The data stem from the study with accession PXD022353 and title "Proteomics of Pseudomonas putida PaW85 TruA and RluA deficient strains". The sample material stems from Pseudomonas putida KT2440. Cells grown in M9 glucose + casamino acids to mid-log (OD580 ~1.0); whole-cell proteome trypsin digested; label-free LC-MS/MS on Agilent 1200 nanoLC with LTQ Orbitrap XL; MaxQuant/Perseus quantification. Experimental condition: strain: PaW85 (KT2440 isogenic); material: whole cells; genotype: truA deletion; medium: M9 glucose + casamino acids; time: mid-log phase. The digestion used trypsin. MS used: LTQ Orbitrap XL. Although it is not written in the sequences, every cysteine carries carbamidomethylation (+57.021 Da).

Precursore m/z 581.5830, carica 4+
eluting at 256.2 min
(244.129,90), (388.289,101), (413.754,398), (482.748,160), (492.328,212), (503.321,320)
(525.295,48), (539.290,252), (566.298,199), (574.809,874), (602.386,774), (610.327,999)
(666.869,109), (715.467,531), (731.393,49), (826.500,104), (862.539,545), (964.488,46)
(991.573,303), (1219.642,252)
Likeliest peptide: KLLHPMDEIAAIEFLVDKLK
Confidence: 0.99
Not ruled out: n/a
Formula: C108H179N25O29S
Precursor mass error: +0.3 ppm
Matched intensity: 91%
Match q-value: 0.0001
Protein match: Transcription termination factor Rho (rho, Q88CG7)
Location: 385-404
What each peak is:
(244.129,90) <int DK>, (388.289,101) <y3>, (413.754,398) <?>, (482.748,160) <b8(2+)>, (492.328,212) <b4>, (503.321,320) <y4>
(525.295,48) <?>, (539.290,252) <b9(2+)>, (566.298,199) <b10-NH3(2+)>, (574.809,874) <b10(2+)>, (602.386,774) <y5>, (610.327,999) <b11(2+)>
(666.869,109) <b12(2+)>, (715.467,531) <y6>, (731.393,49) <b13(2+)>, (826.500,104) <?>, (862.539,545) <y7>, (964.488,46) <b8>
(991.573,303) <y8>, (1219.642,252) <b11>